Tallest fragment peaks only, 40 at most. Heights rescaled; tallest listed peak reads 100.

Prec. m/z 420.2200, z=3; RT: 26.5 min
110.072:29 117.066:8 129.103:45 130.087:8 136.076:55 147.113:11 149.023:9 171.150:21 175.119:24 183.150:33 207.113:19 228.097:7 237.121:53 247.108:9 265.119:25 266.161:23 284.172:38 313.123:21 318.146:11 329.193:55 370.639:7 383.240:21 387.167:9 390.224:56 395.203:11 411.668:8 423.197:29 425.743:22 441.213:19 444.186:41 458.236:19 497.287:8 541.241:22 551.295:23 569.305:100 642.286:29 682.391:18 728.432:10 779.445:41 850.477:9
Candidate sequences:
1. GSTYAPIGEVHK | very strong, 99%
Modified residues: none
Elemental formula: C56H87N15O18
Calculated monoisotopic mass: 1257.6354 Da
Precursor mass error: +2.2 ppm
Matched intensity: 63%
Protein: Sarcoplasmic/endoplasmic reticulum calcium ATPase 2 (ATP2A2, P16615)
Taxon: Homo sapiens
Residues the ladder does not order: G1-Y4, G8-E9
Peak identities:
* 147.11 = y1+
* 284.17 = y2+
* 383.24 = y3+
* 569.31 = y5+
* 682.39 = y6+
* 779.45 = y7+
* 390.22 = y7++
* 850.48 = y8+
* 425.74 = y8++
* 129.10 = y1-H2O+
* 130.09 = y1-NH3+
* 266.16 = y2-H2O+
* 551.30 = y5-H2O+
* 228.10 = b3-H2O+
* 117.07 = a2+
* 237.12 = int. TY-CO
* 247.11 = int. TY-H2O
* 265.12 = int. TY
* 423.20 = int. GEVH
* 110.07 = Imm-H
* 136.08 = Imm-Y

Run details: The sample was prepared from Homo sapiens. Ion dissociation was performed by HCD.